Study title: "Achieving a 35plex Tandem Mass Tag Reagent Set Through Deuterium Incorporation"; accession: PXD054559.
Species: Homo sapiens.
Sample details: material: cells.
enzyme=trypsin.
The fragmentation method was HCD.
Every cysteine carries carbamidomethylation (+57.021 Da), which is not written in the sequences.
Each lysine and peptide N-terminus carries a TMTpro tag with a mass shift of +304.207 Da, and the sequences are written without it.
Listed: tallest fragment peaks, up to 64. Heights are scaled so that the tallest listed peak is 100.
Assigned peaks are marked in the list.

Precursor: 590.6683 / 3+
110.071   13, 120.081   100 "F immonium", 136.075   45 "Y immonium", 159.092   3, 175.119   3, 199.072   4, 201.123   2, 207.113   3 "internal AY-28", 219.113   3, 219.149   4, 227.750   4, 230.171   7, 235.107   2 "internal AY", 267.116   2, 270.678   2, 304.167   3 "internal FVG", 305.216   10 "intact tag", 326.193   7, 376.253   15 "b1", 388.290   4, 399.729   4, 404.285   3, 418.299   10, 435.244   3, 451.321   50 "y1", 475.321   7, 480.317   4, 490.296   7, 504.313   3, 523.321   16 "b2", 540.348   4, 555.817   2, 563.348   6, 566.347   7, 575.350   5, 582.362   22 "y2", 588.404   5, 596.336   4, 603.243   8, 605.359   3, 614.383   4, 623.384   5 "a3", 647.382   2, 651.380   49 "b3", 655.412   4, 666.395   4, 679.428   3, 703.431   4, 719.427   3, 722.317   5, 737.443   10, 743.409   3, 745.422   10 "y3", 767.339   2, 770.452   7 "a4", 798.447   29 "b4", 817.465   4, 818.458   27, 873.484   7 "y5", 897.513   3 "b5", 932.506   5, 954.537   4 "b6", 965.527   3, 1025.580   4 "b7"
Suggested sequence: AFQFVGAYMK
ID confidence: 99%
Molecular formula: C72[13C]14H130N14[15N]4O19S
Calculated mass: 1768.9831 Da
Error: -0.0 ppm
Explained intensity: 63%
Backbone bonds with an ion: 9 of 9
From protein: Peroxisomal acyl-coenzyme A oxidase 1 (ACOX1, Q15067)
Position in protein: 340-349
Termini: one end was not made by the enzyme
Residues whose order the peaks leave open: none